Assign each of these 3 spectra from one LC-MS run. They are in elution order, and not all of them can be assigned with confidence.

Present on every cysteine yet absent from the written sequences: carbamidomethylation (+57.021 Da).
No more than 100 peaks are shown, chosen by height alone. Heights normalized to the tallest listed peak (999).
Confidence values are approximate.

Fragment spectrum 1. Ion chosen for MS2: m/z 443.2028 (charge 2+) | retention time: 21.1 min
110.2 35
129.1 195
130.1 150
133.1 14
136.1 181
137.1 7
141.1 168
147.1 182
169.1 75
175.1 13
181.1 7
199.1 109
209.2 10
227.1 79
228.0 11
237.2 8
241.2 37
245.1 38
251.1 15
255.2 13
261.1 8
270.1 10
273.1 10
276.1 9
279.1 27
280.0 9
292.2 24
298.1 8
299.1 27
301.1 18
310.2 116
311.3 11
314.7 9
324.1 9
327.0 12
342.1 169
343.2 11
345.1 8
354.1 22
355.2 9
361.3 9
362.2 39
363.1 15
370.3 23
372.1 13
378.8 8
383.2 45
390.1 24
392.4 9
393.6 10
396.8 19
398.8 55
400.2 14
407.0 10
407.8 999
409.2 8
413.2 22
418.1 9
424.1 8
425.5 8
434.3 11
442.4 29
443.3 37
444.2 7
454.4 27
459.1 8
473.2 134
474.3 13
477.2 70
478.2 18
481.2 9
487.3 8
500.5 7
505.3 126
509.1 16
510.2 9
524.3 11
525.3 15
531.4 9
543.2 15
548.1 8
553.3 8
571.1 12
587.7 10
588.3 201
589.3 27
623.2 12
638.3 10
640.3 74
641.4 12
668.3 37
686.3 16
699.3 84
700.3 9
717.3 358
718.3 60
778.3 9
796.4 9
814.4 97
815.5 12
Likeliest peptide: APEDYYK, very high
Mass error: -0.6 ppm
Intensity explained: 61%
Backbone bonds with an ion: 6 of 6
Fragment ions:
147.1,y1 +K
310.2,y2 +Y
473.2,y3 +Y
588.3,y4 +D
717.3,y5 +E
814.4,y6 +P
407.8,y6 2+
169.1,b2 +AP
413.2,b4 +ED
129.1,y1-H2O
292.2,y2-H2O
699.3,y5-H2O
141.1,a2
136.1,immonium Y
474.3,y3 M+1
589.3,y4 M+1
718.3,y5 M+1
815.5,y6 M+1

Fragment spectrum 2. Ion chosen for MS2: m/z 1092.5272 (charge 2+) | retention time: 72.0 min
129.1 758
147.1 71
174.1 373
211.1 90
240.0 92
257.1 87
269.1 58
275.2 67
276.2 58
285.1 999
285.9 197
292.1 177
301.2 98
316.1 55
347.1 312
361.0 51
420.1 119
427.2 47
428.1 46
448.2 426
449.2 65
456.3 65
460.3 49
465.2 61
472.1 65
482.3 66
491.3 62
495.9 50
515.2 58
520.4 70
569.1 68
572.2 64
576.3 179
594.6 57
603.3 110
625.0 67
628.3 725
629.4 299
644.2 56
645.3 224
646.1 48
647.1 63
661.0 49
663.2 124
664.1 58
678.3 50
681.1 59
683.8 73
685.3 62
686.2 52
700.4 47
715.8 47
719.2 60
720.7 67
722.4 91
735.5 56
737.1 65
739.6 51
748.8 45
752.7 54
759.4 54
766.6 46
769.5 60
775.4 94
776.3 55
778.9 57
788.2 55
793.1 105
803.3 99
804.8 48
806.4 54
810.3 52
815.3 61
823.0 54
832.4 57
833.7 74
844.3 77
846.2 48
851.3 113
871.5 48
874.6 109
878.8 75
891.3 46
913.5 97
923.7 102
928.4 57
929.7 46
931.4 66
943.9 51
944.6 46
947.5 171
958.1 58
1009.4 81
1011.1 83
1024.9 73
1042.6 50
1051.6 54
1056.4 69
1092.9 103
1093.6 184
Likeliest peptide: unknown

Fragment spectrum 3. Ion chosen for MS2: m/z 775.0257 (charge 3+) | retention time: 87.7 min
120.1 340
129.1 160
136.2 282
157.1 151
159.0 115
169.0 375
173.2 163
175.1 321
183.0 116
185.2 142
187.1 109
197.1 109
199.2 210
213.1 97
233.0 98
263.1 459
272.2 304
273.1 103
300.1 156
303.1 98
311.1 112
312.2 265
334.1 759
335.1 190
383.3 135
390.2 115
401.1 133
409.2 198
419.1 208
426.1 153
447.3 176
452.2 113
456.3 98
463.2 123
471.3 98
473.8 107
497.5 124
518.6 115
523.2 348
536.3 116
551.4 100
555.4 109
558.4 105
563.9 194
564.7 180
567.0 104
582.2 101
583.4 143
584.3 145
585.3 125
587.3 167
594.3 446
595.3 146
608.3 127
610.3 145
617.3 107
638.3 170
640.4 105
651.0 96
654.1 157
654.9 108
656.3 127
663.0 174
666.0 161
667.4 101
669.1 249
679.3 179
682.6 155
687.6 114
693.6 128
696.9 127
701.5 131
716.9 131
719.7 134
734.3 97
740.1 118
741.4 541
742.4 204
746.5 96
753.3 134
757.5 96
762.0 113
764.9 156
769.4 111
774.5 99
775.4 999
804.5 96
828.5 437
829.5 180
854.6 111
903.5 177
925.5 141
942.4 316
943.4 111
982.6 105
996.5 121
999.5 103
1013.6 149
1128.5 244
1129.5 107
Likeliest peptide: unknown

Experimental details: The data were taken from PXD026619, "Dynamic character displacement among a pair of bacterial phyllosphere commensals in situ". The study's record names Rhizobium sp. Leaf68 and Sphingomonas sp. Leaf257. The protease here was trypsin. Recorded with HCD fragmentation (instrument: Orbitrap Fusion). Low-resolution MS/MS; allow 0.5 m/z on fragment masses.